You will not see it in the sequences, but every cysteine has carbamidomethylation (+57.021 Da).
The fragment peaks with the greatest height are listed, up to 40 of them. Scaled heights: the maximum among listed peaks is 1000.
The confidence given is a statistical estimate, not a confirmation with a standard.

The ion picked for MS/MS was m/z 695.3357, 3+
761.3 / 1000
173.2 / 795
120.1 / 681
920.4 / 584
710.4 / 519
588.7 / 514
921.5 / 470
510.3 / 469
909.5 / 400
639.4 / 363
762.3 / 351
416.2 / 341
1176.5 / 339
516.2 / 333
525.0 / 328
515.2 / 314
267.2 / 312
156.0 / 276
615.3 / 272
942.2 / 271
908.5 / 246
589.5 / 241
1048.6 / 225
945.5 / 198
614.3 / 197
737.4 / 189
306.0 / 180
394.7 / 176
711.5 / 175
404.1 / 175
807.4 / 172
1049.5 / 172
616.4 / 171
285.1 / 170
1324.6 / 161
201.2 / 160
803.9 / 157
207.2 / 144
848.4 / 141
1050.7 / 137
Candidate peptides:
- SLDADHAPLQQFFVVMEH 0.99
Modifications: none
Molecular formula: C94H138N24O28S
Monoisotopic mass: 2082.9833 Da
Mass error: +0.9 ppm
Matched intensity: 67%
Source protein: RUN and FYVE domain-containing protein 1 (RUFY1, Q96T51)
Specificity: one end was not made by the enzyme
Order taken from the database: S1-L2, D3-A7
Matched peaks:
761.3 / 1000 y6
173.2 / 795 a2
120.1 / 681 Imm-F
920.4 / 584 b9
710.4 / 519 b7
588.7 / 514 b11++
921.5 / 470 ?
510.3 / 469 ?
909.5 / 400 ?
639.4 / 363 y10++ or b6
762.3 / 351 y6 isotope
416.2 / 341 y3
1176.5 / 339 b11
516.2 / 333 ?
525.0 / 328 b10++
515.2 / 314 y4
267.2 / 312 ?
156.0 / 276 y1
615.3 / 272 ?
942.2 / 271 y16++
908.5 / 246 y7
589.5 / 241 ?
1048.6 / 225 b10
945.5 / 198 ?
614.3 / 197 y5
737.4 / 189 ?
306.0 / 180 ?
394.7 / 176 ?
711.5 / 175 b7 isotope
404.1 / 175 b8++
807.4 / 172 b8
1049.5 / 172 b10 isotope
616.4 / 171 ?
285.1 / 170 y2
1324.6 / 161 ?
201.2 / 160 b2
803.9 / 157 ?
207.2 / 144 ?
848.4 / 141 ?
1050.7 / 137 ?

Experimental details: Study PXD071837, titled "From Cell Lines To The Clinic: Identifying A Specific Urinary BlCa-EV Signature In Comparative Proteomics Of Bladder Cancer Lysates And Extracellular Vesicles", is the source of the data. Sample source (organism): Homo sapiens. The proteins underwent trypsin digestion. Note that the data were acquired on Orbitrap Eclipse with HCD fragmentation. Expect fragment mass errors of up to 0.5 m/z.